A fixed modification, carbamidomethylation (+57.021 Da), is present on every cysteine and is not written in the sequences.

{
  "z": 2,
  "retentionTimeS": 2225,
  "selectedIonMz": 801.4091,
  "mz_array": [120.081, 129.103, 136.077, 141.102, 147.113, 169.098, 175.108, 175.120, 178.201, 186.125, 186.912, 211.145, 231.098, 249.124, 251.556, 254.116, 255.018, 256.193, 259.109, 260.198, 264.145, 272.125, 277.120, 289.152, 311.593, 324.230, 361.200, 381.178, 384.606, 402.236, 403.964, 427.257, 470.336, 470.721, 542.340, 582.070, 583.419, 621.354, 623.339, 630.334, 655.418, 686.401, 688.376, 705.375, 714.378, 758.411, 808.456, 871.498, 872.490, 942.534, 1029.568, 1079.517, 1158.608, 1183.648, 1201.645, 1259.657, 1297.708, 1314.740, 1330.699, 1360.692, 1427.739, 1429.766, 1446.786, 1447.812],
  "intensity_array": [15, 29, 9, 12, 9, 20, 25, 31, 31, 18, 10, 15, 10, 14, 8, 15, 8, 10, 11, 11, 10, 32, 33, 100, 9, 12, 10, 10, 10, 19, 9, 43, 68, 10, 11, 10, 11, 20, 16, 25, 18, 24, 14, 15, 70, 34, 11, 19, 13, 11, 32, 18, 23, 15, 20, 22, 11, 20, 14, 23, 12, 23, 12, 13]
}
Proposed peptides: {"SSPATESALHFLWR": "confident"}
PTMs: none | Formula: C73H108N20O21 | Calculated mass: 1600.7998 Da | Bonds covered: 11 of 13 | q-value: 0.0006 | Taxon: Homo sapiens | Order not fixed by the main ion series: F11-L12
Peak identities: 175.120 [y1] | 361.200 [y2] | 621.354 [y4] | 758.411 [y5] | 871.498 [y6] | 942.534 [y7] | 1029.568 [y8] | 1158.608 [y9] | 1259.657 [y10] | 630.334 [y10++] | 1330.699 [y11] | 1427.739 [y12] | 714.378 [y12++] | 272.125 [b3] | 705.375 [y12-H2O++] | 254.116 [b3-H2O] | 120.081 [immonium F]

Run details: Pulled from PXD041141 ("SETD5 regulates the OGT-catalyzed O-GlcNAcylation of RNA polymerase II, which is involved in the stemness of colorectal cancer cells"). This sample is of Homo sapiens origin. Sample conditions: strain: HEK293T; material: cells, anti-FLAG immunoprecipitate (SETD5 gel band); genotype: Flag-SETD5 and OGT overexpression; treatment: Thiamet-G (OGA inhibitor); extract: anti-FLAG immunoprecipitation, in-gel tryptic digest. The peptides come from proteins digested with trypsin. MS/MS on Orbitrap Fusion Lumos, fragmentation by HCD.